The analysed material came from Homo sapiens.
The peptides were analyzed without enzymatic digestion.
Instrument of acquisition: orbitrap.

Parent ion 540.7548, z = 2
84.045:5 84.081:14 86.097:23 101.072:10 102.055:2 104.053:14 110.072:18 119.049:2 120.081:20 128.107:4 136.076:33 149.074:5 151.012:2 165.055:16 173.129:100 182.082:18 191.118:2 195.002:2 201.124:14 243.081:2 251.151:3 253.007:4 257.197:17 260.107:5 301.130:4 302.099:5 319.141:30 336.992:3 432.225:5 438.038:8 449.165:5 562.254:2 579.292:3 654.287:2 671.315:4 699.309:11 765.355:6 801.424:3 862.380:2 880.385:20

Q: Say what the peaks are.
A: a(2) (173.129), immonium Y (136.076), y(2) (319.141), immonium L/I (86.097), y(7) (880.385), immonium F (120.081), y(1) (182.082), immonium H (110.072), b(2) (201.124), y(6) (765.355), immonium E-H2O (84.045), y(3) (432.225), int. DGEF (449.165), int. DGE (302.099), y(2)-H2O (301.130), y(4) (579.292), int. LH (251.151), y(7)-H2O (862.380), immonium E (102.055)

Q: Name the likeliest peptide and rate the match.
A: TVDGEFLHY, probability 0.99